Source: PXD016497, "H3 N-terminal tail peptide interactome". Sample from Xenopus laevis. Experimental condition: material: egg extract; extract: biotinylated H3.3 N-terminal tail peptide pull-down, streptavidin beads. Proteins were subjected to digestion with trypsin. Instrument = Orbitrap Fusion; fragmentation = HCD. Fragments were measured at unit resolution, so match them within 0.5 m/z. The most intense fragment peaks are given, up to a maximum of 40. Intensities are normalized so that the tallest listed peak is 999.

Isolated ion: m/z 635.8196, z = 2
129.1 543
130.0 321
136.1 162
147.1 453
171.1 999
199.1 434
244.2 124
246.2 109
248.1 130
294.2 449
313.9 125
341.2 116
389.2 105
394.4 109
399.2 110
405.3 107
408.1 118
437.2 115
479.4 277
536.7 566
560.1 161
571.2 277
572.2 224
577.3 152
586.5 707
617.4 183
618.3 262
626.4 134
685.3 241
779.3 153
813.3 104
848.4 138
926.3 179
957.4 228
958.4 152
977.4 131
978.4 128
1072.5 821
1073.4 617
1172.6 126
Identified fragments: 147.1 (y1 +K) | 294.2 (y2 +F) | 685.3 (y5 +FDE) | 813.3 (y6 +K) | 957.4 (y8 +GS) | 479.4 (y8^2+) | 1072.5 (y9 +D) | 536.7 (y9^2+) | 586.5 (y10^2+ +V) | 199.1 (b2 +VV) | 848.4 (b8) | 977.4 (b9 +E) | 129.1 (y1-H2O) | 405.3 (y3-H2O) | 577.3 (y10-H2O^2+) | 171.1 (a2) | 958.4 (y8 isotope) | 1073.4 (y9 isotope)
Sequences that fit: {"VVDGSKFDEFK": "99%"}
Modified residues: none
Chemical formula: C58H87N13O19
Calculated monoisotopic mass: 1269.6241 Da
Explained intensity: 67%
Backbone bonds with an ion: 8 of 10
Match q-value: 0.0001
Neutral mass: 1269.625 Da
Order taken from the database: G4-S5, F7-D8